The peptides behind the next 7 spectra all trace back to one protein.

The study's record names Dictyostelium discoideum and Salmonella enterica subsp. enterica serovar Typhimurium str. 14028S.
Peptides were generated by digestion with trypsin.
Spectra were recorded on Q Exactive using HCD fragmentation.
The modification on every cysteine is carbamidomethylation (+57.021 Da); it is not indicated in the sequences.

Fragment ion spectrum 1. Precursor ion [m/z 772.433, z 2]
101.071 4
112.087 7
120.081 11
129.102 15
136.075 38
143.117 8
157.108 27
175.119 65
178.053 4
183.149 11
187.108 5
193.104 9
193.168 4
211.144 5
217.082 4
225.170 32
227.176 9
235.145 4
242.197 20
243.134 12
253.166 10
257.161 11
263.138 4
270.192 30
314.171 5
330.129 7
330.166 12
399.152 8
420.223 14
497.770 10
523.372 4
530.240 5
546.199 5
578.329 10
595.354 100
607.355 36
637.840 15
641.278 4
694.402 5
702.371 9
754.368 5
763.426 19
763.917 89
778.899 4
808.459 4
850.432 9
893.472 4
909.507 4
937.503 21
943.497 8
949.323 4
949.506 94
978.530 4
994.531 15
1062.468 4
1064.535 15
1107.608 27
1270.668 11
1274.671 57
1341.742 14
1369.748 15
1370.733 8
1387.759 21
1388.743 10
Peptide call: RIPLDVNEGIYVR
Estimated confidence: 99%
Competing matches: none
Interpreted peaks: 175.12 y1, 607.36 y5, 850.43 y7, 949.51 y8, 1064.54 y9, 1274.67 y11, 637.84 y11^2, 1387.76 y12, 270.19 b2, 595.35 b5, 808.46 b7, 937.50 b8, 994.53 b9, 497.77 b9^2, 1107.61 b10, 1270.67 b11, 1369.75 b12, 157.11 y1-H2O, 257.16 y2-NH3, 420.22 y3-NH3, 1370.73 y12-NH3, 253.17 b2-NH3, 578.33 b5-NH3, 242.20 a2, 909.51 a8, 1341.74 a12, 763.43 prec-H2O^2, 763.92 prec-NH3^2, 183.15 internal IP-CO, 211.14 internal IP, 235.15 internal YV-CO, 263.14 internal YV, 112.09 imm. R-NH3, 136.08 imm. Y

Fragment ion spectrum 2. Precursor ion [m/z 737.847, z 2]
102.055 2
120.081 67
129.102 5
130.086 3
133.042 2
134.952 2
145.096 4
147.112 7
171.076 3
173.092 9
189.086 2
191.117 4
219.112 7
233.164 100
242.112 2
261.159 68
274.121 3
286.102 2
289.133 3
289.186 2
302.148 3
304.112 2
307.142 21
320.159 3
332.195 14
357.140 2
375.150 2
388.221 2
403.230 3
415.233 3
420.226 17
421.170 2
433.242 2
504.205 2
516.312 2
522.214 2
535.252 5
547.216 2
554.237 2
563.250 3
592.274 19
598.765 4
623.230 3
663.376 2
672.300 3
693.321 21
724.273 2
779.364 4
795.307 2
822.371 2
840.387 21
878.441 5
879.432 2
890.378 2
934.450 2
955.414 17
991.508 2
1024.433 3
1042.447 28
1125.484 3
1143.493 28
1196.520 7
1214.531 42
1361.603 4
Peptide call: LFATSDFTGDLCK
Estimated confidence: 99%
Competing matches: none
Interpreted peaks: 147.11 y1, 307.14 y2, 420.23 y3, 535.25 y4, 592.27 y5, 693.32 y6, 840.39 y7, 955.41 y8, 1042.45 y9, 1143.49 y10, 1214.53 y11, 1361.60 y12, 261.16 b2, 332.20 b3, 433.24 b4, 129.10 y1-H2O, 130.09 y1-NH3, 289.13 y2-H2O, 822.37 y7-H2O, 1024.43 y9-H2O, 1125.48 y10-H2O, 563.25 y10-H2O^2, 1196.52 y11-H2O, 598.77 y11-H2O^2, 672.30 y12-H2O^2, 415.23 b4-H2O, 233.16 a2, 145.10 internal AT-CO, 171.08 internal TS-H2O, 173.09 internal AT, 189.09 internal TS, 191.12 internal FA-CO, 219.11 internal FA, 274.12 internal LC, 286.10 internal TSD-H2O, 302.15 internal FAT-H2O, 304.11 internal TSD, 320.16 internal FAT, 375.15 internal ATSD, 421.17 internal DFTG, 120.08 imm. F, 133.04 imm. C(cam)

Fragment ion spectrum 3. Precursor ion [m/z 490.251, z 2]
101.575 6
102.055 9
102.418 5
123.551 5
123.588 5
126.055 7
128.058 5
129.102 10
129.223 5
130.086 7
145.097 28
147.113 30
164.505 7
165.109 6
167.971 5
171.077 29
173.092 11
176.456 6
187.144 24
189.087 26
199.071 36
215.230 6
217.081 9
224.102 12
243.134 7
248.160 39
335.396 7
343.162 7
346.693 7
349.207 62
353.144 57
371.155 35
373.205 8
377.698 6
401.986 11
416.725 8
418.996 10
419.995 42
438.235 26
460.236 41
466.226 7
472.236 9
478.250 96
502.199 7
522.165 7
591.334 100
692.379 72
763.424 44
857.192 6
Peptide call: ESATIETTK
Estimated confidence: 99%
Competing matches: none
Interpreted peaks: 147.11 y1, 248.16 y2, 349.21 y3, 478.25 y4, 591.33 y5, 692.38 y6, 346.69 y6^2, 763.42 y7, 217.08 b2, 129.10 y1-H2O, 130.09 y1-NH3, 460.24 y4-H2O, 373.21 y7-H2O^2, 416.73 y8-H2O^2, 199.07 b2-H2O, 371.16 b4-H2O, 102.06 a1, 189.09 a2, 145.10 internal AT-CO, 173.09 internal AT, 243.13 internal IE

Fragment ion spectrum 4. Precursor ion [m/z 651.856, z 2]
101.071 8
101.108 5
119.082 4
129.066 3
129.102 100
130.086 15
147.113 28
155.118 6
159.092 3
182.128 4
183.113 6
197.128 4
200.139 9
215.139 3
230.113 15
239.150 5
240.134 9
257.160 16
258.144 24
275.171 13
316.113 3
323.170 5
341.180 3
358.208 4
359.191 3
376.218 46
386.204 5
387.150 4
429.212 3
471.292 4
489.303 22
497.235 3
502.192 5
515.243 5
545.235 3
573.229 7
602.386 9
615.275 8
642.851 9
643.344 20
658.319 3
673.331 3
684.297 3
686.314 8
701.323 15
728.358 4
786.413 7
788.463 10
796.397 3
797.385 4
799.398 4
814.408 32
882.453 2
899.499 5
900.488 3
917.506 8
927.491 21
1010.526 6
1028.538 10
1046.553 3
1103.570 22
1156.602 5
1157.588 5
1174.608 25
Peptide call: KAGEEWIITQK
Estimated confidence: 99%
Competing matches: none
Interpreted peaks: 147.11 y1, 275.17 y2, 376.22 y3, 489.30 y4, 602.39 y5, 788.46 y6, 917.51 y7, 1046.55 y8, 1103.57 y9, 1174.61 y10, 200.14 b2, 257.16 b3, 386.20 b4, 515.24 b5, 701.32 b6, 814.41 b7, 927.49 b8, 1028.54 b9, 1156.60 b10, 129.10 y1-H2O, 130.09 y1-NH3, 258.14 y2-NH3, 358.21 y3-H2O, 359.19 y3-NH3, 471.29 y4-H2O, 899.50 y7-H2O, 900.49 y7-NH3, 1157.59 y10-NH3, 182.13 b2-H2O, 183.11 b2-NH3, 239.15 b3-H2O, 240.13 b3-NH3, 497.24 b5-H2O, 684.30 b6-NH3, 796.40 b7-H2O, 797.39 b7-NH3, 1010.53 b9-H2O, 101.11 a1, 673.33 a6, 786.41 a7, 642.85 prec-H2O^2, 643.34 prec-NH3^2, 129.07 internal AG, 197.13 internal IT-H2O, 215.14 internal IT, 230.11 internal TQ, 316.11 internal GEE, 387.15 internal AGEE, 429.21 internal EWI, 502.19 internal GEEW, 101.07 imm. Q, 159.09 imm. W

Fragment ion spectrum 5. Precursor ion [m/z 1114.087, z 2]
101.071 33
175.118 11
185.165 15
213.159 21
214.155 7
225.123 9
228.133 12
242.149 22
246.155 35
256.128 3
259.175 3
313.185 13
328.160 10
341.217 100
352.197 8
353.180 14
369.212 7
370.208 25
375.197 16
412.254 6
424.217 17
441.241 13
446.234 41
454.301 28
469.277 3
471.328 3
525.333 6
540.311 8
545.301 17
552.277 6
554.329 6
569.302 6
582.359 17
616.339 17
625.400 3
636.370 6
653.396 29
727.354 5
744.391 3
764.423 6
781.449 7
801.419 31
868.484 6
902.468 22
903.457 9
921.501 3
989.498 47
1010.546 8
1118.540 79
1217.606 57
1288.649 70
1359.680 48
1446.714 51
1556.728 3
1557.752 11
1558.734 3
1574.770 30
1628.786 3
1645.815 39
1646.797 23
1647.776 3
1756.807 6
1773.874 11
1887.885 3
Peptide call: LVQLQAQSAAVESTGQAVAEAR
Estimated confidence: 99%
Competing matches: none
Interpreted peaks: 175.12 y1, 246.16 y2, 375.20 y3, 446.23 y4, 545.30 y5, 616.34 y6, 744.39 y7, 801.42 y8, 902.47 y9, 989.50 y10, 1118.54 y11, 1217.61 y12, 1288.65 y13, 1359.68 y14, 1446.71 y15, 1574.77 y16, 1645.82 y17, 1773.87 y18, 213.16 b2, 341.22 b3, 454.30 b4, 582.36 b5, 653.40 b6, 781.45 b7, 868.48 b8, 1557.75 y16-NH3, 1628.79 y17-NH3, 636.37 b6-NH3, 764.42 b7-NH3, 185.17 a2, 625.40 a6, 214.16 internal QL-CO, 228.13 internal VQ, 242.15 internal QL, 313.19 internal LQA, 328.16 internal QAQ, 370.21 internal QLQ, 441.24 internal QLQA, 469.28 internal VQLQ, 101.07 imm. Q

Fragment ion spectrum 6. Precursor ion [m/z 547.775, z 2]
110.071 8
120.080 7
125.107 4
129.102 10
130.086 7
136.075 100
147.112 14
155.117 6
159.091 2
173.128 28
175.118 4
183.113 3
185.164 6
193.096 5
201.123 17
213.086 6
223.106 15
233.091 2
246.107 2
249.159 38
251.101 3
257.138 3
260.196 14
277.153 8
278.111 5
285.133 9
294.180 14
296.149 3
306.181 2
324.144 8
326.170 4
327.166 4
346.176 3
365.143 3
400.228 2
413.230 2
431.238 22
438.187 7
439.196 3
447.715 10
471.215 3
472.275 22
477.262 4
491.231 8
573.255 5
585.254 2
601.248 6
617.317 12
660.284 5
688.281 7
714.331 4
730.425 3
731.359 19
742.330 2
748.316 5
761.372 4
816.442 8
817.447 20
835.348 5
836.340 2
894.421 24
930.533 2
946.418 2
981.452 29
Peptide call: LSYNWHFK
Estimated confidence: 99%
Competing matches: none
Interpreted peaks: 147.11 y1, 294.18 y2, 431.24 y3, 617.32 y4, 731.36 y5, 894.42 y6, 447.72 y6^2, 981.45 y7, 491.23 y7^2, 201.12 b2, 129.10 y1-H2O, 130.09 y1-NH3, 277.15 y2-NH3, 413.23 y3-H2O, 714.33 y5-NH3, 183.11 b2-H2O, 346.18 b3-H2O, 173.13 a2, 223.11 internal SY-CO, 233.09 internal SY-H2O, 251.10 internal SY, 257.14 internal HF-CO, 278.11 internal YN, 285.13 internal HF, 296.15 internal WH-CO, 324.14 internal WH, 365.14 internal SYN, 438.19 internal NWH, 471.22 internal WHF, 585.25 internal NWHF, 601.25 internal YNWH, 110.07 imm. H, 120.08 imm. F, 136.08 imm. Y, 159.09 imm. W

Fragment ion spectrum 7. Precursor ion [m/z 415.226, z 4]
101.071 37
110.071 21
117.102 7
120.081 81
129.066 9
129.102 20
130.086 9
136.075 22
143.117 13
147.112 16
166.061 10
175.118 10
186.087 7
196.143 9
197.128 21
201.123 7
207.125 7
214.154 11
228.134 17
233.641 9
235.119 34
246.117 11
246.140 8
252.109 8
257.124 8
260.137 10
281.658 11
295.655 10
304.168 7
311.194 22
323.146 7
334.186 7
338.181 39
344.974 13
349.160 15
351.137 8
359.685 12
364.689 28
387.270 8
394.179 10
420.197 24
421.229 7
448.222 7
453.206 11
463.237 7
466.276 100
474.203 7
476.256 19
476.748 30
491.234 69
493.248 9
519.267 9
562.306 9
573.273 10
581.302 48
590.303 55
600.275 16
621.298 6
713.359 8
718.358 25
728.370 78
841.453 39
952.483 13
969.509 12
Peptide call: VPHNAAVQIFDYRK
Estimated confidence: 99%
Competing matches: none
Interpreted peaks: 147.11 y1, 466.28 y3, 233.64 y3^2, 581.30 y4, 728.37 y5, 364.69 y5^2, 841.45 y6, 421.23 y6^2, 969.51 y7, 197.13 b2, 334.19 b3, 519.27 b5, 260.14 b5^2, 590.30 b6, 295.66 b6^2, 129.10 y1-H2O, 130.09 y1-NH3, 952.48 y7-NH3, 476.26 y7-H2O^2, 476.75 y7-NH3^2, 573.27 b6-NH3, 562.31 a6, 186.09 internal NA, 207.13 internal PH-CO, 228.13 internal VQ, 235.12 internal PH, 252.11 internal HN, 257.12 internal NAA, 323.15 internal HNA, 349.16 internal PHN, 394.18 internal HNAA, 420.20 internal PHNA, 491.23 internal PHNAA, 101.07 imm. Q, 110.07 imm. H, 120.08 imm. F, 136.08 imm. Y

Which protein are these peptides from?
Major vault protein beta (mvpB, P54659, Dictyostelium discoideum).

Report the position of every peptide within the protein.
KAGEEWIITQK (252-262), RIPLDVNEGIYVR (388-400), VPHNAAVQIFDYRK (463-476), LSYNWHFK (542-549), LFATSDFTGDLCK (558-570), LVQLQAQSAAVESTGQAVAEAR (692-713), ESATIETTK (772-780).

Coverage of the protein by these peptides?
covered=90; length=846 residues; coverage=11%